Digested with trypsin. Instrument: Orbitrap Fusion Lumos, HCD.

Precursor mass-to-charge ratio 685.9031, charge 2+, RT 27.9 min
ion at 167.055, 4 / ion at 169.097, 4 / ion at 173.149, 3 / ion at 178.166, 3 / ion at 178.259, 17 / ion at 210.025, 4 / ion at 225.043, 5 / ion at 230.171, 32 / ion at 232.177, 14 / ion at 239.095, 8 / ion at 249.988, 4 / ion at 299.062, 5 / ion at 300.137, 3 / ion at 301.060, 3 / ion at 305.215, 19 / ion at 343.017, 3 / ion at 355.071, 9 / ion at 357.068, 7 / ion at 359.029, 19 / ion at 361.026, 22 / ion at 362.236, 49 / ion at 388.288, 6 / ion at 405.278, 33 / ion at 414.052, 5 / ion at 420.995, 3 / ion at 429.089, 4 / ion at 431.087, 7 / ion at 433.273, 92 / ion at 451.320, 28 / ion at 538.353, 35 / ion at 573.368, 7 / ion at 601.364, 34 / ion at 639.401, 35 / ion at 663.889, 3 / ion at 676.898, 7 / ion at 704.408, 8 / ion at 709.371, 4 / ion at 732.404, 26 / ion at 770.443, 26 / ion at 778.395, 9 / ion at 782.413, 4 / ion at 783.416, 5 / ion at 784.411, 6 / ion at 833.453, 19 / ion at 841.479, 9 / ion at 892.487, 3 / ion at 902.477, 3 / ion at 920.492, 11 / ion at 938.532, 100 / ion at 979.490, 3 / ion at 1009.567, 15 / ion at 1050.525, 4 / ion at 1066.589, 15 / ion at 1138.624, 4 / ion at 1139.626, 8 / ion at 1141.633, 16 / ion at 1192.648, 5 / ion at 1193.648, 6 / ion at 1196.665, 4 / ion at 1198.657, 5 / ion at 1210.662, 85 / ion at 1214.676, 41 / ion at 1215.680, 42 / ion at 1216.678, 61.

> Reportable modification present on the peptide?
Yes. To be listed: a TMTpro tag on the N-terminus and a TMTpro tag on K8.

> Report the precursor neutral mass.
The neutral mass is 1369.792 Da, from (m/z − 1.00728) × 2.

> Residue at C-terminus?
K, lysine.

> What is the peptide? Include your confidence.
- (tmtpro)-GAPAMTSK(tmtpro) (confidence 99%)

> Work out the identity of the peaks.
internal-AP 169.097; internal-PAM 300.137; intact tag 305.215; b1 362.236; a2 405.278; b2 433.273; y1 451.320; y2 538.353; a4 573.368; b4 601.364; y3 639.401; parent-18^2 676.898; a5 704.408; b5 732.404; y4 770.443; b6 833.453; y5 841.479; a7 892.487; b7-18 902.477; b7 920.492; y6 938.532; y7 1009.567

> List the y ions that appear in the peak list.
y1, y2, y3, y4, y5, y6 and y7.

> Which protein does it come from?
Nascent polypeptide-associated complex subunit alpha, muscle-specific form (Naca, P70670), residues 910 to 917.

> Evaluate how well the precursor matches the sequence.
The calculated m/z is 685.9015, so the error is +2.3 ppm.

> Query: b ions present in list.
b1, b2, b4, b5, b6 and b7.